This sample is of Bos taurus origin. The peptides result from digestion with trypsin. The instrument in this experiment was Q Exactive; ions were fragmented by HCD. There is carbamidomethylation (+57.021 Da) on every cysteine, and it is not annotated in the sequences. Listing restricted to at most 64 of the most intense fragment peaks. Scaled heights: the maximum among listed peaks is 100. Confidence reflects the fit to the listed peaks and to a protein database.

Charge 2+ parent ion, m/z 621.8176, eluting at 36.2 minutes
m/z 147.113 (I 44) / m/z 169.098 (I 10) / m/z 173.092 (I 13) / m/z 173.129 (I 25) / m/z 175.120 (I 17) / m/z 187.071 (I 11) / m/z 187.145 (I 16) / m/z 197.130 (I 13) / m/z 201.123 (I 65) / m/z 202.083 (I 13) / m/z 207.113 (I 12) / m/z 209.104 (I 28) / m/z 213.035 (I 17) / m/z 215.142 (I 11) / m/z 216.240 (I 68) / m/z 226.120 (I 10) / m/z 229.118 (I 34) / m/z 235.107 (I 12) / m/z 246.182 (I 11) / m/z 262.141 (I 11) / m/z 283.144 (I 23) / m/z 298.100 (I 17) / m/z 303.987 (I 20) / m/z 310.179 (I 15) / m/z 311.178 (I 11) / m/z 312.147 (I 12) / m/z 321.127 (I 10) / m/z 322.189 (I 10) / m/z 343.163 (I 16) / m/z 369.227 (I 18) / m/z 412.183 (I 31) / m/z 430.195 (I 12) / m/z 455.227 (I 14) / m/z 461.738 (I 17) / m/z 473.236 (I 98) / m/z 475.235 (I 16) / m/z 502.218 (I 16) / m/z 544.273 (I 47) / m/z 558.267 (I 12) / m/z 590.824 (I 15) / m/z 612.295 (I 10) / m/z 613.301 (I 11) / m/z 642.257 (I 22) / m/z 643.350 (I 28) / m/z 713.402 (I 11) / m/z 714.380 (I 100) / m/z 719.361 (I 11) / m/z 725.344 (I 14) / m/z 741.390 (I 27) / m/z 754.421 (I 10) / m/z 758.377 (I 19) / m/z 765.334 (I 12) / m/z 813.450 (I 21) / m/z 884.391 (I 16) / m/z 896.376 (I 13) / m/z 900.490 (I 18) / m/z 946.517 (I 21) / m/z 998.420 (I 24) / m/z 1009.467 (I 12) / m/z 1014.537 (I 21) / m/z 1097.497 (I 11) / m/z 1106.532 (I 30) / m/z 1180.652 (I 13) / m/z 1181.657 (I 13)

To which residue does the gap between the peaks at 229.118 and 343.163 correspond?
A residue mass of 114.043, that of asparagine (N), matches the observed gap of 114.045.

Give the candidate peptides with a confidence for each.
DINSVAVAPNDK - secure, 99%

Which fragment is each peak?
y1 147.113
y2 262.141
y4 473.236
y5 544.273
y6 643.350
y7 714.380
y8 813.450
y9 900.490
y10 1014.537
b2 229.118
b3 343.163
b4 430.195
y4-H2O 455.227
b4-H2O 412.183
a2 201.123
prec-NH3++ 613.301
int AP 169.098
int NS 202.083
int APN 283.144

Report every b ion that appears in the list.
b2, b3 and b4.

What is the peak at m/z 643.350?
The peak at m/z 643.350 is y6: the last 6 residues (VAPNDK), charge 1+.

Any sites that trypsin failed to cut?
It has none.

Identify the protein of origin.
Transducin beta-like protein 3 (TBL3, Q2KJJ5), residues 481 to 492.